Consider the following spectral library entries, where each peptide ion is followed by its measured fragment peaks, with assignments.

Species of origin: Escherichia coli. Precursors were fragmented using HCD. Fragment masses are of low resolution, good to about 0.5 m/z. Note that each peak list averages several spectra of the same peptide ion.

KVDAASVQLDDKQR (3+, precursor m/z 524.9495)
175.10 | 24.8 = y1
212.09 | 5.7
213.19 | 4.9
218.17 | 17.2
258.07 | 16.0
286.23 | 26.1 = y2-NH3
431.26 | 23.5 = y3
451.94 | 9.5 = y7 2+
483.43 | 6.4
507.39 | 10.5
515.75 | 8.5
519.77 | 58.1
529.43 | 6.2 = y4-NH3
544.89 | 19.3 = y9 2+
546.35 | 44.4 = y4
554.30 | 32.1 = b6-H2O
580.44 | 26.5 = y10 2+
583.27 | 3.7
645.42 | 5.8
671.40 | 35.0 = b7
676.37 | 4.8
723.14 | 47.5 = y13 2+
774.43 | 100.0 = y6
799.49 | 21.5 = b8
822.45 | 45.7
832.46 | 11.7
884.49 | 14.9 = y7-H2O
885.47 | 45.7 = y7-NH3
886.52 | 19.9 = y7-NH3 isotope
902.48 | 56.0 = y7
903.44 | 42.9
935.46 | 3.3
1001.57 | 25.3 = y8
1002.57 | 7.7 = y8 isotope
1003.52 | 3.2
1071.59 | 10.3 = y9-NH3
1088.58 | 26.9 = y9
1159.66 | 6.4 = y10
Conf.: 99%